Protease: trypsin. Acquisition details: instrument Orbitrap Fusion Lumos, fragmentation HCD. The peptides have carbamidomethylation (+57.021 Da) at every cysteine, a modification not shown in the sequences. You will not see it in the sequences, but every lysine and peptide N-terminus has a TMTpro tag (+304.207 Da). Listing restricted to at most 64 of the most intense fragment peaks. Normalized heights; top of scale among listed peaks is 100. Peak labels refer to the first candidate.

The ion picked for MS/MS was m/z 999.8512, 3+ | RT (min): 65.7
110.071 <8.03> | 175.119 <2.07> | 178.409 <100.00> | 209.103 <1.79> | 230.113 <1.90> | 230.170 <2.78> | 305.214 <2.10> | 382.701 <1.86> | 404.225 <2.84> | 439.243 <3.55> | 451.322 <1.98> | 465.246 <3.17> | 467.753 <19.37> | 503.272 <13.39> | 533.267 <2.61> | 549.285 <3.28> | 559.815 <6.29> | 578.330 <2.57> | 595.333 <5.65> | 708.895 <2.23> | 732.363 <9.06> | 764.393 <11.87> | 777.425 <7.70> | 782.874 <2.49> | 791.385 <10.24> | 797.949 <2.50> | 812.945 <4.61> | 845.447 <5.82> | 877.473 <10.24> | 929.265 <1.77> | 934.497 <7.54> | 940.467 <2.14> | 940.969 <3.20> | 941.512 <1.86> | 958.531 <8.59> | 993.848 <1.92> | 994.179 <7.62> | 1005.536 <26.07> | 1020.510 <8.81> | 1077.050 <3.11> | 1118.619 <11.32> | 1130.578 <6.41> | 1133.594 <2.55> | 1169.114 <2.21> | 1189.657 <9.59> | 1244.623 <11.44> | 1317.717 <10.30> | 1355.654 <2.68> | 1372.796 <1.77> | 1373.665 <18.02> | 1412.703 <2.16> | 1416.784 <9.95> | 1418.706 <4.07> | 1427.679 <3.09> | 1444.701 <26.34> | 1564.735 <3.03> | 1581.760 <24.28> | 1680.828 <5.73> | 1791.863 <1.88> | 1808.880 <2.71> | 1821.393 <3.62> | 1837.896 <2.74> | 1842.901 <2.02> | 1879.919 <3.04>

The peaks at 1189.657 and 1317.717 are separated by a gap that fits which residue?
The peaks are 128.060 apart, matching glutamine (Q) with residue mass 128.059.

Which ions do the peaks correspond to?
175.119 -> y1, 404.225 -> y3, 533.267 -> y4, 732.363 -> y6, 845.447 -> y7, 958.531 -> y8, 1130.578 -> y10, 1244.623 -> y11, 1373.665 -> y12, 1444.701 -> y13, 1581.760 -> y14, 791.385 -> y14²⁺, 1680.828 -> y15, 1808.880 -> y16, 1879.919 -> y17, 940.467 -> y17²⁺, 465.246 -> b1, 578.330 -> b2, 764.393 -> b4, 877.473 -> b5, 934.497 -> b6, 1005.536 -> b7, 1118.619 -> b8, 1189.657 -> b9, 1317.717 -> b10, 1416.784 -> b11, 777.425 -> b12²⁺, 812.945 -> b13²⁺, 1020.510 -> b17²⁺, 1077.050 -> b18²⁺, 1133.594 -> b19²⁺, 1169.114 -> b20²⁺, 941.512 -> y8-NH3, 1355.654 -> y12-H2O, 1427.679 -> y13-NH3, 1564.735 -> y14-NH3, 782.874 -> y14-NH3²⁺, 1791.863 -> y16-NH3, 993.848 -> prec-H2O³⁺, 994.179 -> prec-NH3³⁺, 209.103 -> int HA, 230.113 -> int QT, 110.071 -> imm H, 305.214 -> tag ion, 940.969 -> y17²⁺ 13C

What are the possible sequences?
{"CLGELGAIAQVHAENGDIIAQEQTR": "very high"}

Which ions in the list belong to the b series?
b1, b2, b4, b5, b6, b7, b8, b9, b10, b11, b12, b13, b17, b18, b19 and b20.

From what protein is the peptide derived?
Dihydropyrimidinase-related protein 3 (DPYSL3, Q14195), residues 187 to 211.

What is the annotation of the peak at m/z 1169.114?
m/z 1169.114 is b20²⁺: the first 20 residues (CLGELGAIAQVHAENGDIIA), charge 2+.

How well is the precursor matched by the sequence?
Calculation gives m/z 999.8510, hence an error of +0.2 ppm.